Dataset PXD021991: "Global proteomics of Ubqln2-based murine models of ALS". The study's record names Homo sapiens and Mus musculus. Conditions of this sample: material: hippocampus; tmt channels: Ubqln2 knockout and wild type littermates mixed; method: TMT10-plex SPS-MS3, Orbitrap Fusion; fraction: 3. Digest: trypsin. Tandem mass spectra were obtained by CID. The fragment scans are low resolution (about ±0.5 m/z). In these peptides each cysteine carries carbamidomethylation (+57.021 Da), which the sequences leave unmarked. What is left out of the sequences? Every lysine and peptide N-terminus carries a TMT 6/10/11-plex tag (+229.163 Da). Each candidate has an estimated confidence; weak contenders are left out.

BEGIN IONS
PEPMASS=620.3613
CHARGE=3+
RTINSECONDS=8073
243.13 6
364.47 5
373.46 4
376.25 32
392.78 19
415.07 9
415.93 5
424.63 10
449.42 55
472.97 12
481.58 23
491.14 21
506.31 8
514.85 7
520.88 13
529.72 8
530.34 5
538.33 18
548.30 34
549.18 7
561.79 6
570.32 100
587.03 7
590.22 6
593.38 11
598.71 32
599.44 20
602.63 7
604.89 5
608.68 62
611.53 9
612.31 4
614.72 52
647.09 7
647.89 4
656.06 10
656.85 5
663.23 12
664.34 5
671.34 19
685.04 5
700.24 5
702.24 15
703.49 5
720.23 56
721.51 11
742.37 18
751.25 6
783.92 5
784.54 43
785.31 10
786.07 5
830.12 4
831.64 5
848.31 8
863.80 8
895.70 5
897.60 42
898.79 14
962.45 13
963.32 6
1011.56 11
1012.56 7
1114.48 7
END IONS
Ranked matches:
1) GISALLLNQGN[+0.9840]GDK, very strong, 98%
Modified residues: deamidation on N11; Theoretical neutral mass: 1858.0566 Da; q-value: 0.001; Order not shown by the fragments: G1-L5
Fragment matches:
570.32  b9^2+
720.23  y5
449.42  b7^2+
614.72  p-H2O^3+
784.54  b6
897.60  b7
548.30  y3
376.25  y1
598.71  b10^2+
481.58  y7^2+
491.14  y2
392.78  b6^2+
671.34  b5
742.37  b13^2+
538.33  y8^2+
898.79  b7 isotope
962.45  y7
663.23  y4
721.51  y12-H2O^2+
1011.56  b8
424.63  y6^2+
506.31  b8^2+
848.31  y6
549.18  y3 isotope
1012.56  b8 isotope
963.32  y7 isotope
685.04  b12^2+
664.34  y4 isotope